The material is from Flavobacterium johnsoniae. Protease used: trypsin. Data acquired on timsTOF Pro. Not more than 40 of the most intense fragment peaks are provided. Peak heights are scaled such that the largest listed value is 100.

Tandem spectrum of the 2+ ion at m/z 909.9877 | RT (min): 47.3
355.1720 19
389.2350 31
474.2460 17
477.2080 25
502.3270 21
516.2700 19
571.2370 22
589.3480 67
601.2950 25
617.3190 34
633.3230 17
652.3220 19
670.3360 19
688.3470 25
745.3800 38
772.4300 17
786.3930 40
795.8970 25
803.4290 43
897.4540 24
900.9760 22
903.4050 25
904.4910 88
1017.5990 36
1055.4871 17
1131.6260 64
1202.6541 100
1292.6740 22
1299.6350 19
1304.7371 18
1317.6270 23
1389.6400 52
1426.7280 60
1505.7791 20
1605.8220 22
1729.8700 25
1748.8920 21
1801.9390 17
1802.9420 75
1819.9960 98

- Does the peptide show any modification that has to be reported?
  No, there is none to report.

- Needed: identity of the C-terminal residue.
  Lysine, i.e. K.

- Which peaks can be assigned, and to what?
  389.2350 -> y3 | 502.3270 -> y4 | 516.2700 -> b5 | 589.3480 -> y5 | 617.3190 -> b6 | 670.3360 -> b7-H2O | 688.3470 -> b7 | 897.4540 -> b9-H2O | 900.9760 -> prec-H2O 2+ | 904.4910 -> y8 | 1017.5990 -> y9 | 1131.6260 -> y10 | 1202.6541 -> y11 | 1299.6350 -> b13-H2O | 1317.6270 -> b13 | 1505.7791 -> y14

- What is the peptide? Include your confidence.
  TIVSDTANLSDLSLLEK [0.99]

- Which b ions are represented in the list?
  b5, b6, b7 and b13.